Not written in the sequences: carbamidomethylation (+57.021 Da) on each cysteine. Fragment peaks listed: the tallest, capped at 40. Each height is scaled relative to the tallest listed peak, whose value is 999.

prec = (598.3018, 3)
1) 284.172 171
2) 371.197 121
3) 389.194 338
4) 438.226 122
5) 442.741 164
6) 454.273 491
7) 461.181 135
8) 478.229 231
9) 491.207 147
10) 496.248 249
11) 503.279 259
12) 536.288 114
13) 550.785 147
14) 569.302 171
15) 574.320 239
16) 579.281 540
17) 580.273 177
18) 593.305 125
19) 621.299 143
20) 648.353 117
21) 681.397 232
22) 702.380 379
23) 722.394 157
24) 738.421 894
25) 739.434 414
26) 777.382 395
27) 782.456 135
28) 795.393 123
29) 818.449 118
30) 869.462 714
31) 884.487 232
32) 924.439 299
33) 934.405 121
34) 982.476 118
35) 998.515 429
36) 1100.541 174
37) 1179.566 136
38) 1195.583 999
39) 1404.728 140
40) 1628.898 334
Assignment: HTISGTPTEMGNLGLHK
Confidence: 90%
Not ruled out: n/a
PTMs: none; Chemical formula: C76H125N23O25S; Explained intensity: 47%; Bond coverage: 7 of 16; Taxon: Mus musculus; Neutral mass: 1791.884 Da
Identified fragments:
y2 284.172
b8-18^2 389.194
y4 454.273
b5 496.248
b6-18 579.281
y6 681.397
y7 738.421
b8-18 777.382
b8 795.393
y8 869.462
b9 924.439
y9 998.515
y11-17 1179.566

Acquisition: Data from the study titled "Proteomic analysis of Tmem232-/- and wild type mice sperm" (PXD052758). Sample from Mus musculus. Proteolysis: trypsin. Measured on timsTOF Pro. Peaks come from MaxQuant's processed lists, in which most multiply charged fragments are given as 1+.